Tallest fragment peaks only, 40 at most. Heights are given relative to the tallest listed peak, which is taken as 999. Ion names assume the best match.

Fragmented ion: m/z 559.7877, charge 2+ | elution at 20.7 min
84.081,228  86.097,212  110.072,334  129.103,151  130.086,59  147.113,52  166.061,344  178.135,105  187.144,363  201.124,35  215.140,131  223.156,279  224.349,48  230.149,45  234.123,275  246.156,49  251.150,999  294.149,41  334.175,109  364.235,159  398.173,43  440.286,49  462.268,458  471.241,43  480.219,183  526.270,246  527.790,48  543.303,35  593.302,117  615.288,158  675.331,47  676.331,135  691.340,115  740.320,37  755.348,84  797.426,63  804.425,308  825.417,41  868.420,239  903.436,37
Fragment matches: 84.081 (Imm-K-NH3), 86.097 (Imm-L/I), 110.072 (Imm-H), 129.103 (y1-H2O+), 130.086 (y1-NH3+), 147.113 (y1+), 223.156 (a2+), 230.149 (y2-CH4SO+), 251.150 (b2+), 294.149 (y2+), 364.235 (b3+), 440.286 (y4-CH4SO+), 527.790 (p-CH4SO++), 615.288 (b5+), 691.340 (y6-CH4SO+), 797.426 (a7+), 804.425 (y7-CH4SO+), 825.417 (b7+), 868.420 (y7+)
Best candidate: LHINDPIM[Oxidation]K, carrying a sodium ion in place of a proton (+21.982 Da) at an undetermined site - probable, 90%

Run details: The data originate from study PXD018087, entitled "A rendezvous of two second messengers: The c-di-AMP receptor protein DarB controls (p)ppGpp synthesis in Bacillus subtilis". Derived from Bacillus subtilis subsp. subtilis str. 168. Pull-down eluates separated by SDS-PAGE; gel bands in-gel trypsin digested, C18 StageTip cleanup; nano-RSLC on Acclaim PepMap C18 50 cm column; Q Exactive HF or LTQ Orbitrap Velos, data-dependent top10 HCD. Recorded for this sample: strain: 168; material: affinity pull-down eluate; extract: SDS-PAGE gel band, in-gel trypsin digest. The peptides result from digestion with trypsin. Frag. method: HCD.